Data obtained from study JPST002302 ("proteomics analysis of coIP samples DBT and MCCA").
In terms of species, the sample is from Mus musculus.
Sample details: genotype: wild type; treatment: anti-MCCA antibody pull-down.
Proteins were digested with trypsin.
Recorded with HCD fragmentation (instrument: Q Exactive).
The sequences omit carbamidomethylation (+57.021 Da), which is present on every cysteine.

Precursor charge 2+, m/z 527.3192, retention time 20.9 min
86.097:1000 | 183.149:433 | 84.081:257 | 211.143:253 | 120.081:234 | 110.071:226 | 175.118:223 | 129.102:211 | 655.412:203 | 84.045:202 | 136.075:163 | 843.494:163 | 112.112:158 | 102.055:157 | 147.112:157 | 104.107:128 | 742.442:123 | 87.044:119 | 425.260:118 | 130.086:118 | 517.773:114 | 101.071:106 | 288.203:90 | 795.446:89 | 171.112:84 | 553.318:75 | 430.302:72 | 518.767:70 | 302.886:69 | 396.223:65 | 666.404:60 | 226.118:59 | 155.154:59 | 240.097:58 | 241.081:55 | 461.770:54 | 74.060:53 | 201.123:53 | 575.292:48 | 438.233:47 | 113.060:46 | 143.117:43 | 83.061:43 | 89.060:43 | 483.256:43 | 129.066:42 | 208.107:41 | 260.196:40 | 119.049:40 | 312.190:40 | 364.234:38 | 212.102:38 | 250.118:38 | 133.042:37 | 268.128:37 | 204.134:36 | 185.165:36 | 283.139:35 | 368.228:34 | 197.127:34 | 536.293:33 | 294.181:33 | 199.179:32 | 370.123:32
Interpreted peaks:
imm. T 74.060
imm. Q-NH3 84.045
imm. K-NH3 84.081
imm. L/I 86.097
imm. Q 101.071
a(1) 112.112
y(1)-H2O 129.102
y(1)-NH3 130.086
int. GL-CO 143.117
y(1) 147.112
int. GL 171.112
a(2) 183.149
b(2) 211.143
int. PQ 226.118
y(2) 260.196
int. PQG 283.139
b(3)-H2O 294.181
b(3) 312.190
int. PQGL 396.223
y(4) 430.302
y(6) 655.412
y(7) 742.442
y(8) 843.494
Peptide matches:
* (+26)-LATSPQGLLK [very likely]
Modified residues: an acetaldehyde adduct on the N-terminus
Precursor error: +0.8 ppm
Intensity explained: 56%
Source protein: Laminin subunit alpha-2 (Lama2, Q60675)
Position in protein: 1951-1960
Neutral mass: 1052.624 Da
Stretches of unproven order: L1-A2, P5-Q6, G7-L8